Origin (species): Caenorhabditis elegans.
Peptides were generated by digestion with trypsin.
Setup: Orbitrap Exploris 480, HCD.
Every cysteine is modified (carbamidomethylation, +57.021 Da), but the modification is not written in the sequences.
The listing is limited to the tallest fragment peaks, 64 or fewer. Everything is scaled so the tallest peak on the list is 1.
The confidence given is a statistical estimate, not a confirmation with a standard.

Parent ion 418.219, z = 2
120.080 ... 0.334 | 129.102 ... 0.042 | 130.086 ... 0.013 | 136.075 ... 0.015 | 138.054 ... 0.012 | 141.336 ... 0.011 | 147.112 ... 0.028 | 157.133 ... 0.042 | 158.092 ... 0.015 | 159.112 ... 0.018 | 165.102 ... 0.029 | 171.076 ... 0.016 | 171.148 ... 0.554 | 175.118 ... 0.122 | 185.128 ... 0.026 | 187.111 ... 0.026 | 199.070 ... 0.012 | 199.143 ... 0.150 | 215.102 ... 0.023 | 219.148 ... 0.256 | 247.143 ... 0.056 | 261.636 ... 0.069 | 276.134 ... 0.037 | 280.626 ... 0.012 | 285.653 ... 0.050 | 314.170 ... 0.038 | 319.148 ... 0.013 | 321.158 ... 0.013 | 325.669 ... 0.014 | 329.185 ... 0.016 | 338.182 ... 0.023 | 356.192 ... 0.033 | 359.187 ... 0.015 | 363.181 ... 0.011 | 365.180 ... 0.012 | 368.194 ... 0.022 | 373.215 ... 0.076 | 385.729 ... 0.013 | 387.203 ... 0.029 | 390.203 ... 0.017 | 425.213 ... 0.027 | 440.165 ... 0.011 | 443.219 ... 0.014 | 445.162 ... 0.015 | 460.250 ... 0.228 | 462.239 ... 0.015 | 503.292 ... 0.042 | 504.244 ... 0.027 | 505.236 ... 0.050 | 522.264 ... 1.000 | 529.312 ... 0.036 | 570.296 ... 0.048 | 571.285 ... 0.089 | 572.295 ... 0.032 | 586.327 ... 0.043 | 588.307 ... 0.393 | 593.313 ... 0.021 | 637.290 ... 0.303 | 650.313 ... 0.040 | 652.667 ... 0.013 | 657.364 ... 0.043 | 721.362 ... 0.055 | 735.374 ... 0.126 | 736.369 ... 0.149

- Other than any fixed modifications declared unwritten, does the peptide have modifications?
  No.

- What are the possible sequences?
  - VVDPSYR [99%]

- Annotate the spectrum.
  136.075 [imm(Y)]; 158.092 [y1-NH3]; 171.148 [a2]; 175.118 [y1]; 199.143 [b2]; 215.102 [int VD]; 261.636 [y4^2]; 314.170 [b3]; 319.148 [y5^2]; 321.158 [y2-NH3]; 338.182 [y2]; 425.213 [y3]; 505.236 [y4-NH3]; 522.264 [y4]; 637.290 [y5]

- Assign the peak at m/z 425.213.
  The ion y3 accounts for m/z 425.213: the last 3 residues (SYR), charge 1+.

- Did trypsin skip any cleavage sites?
  None.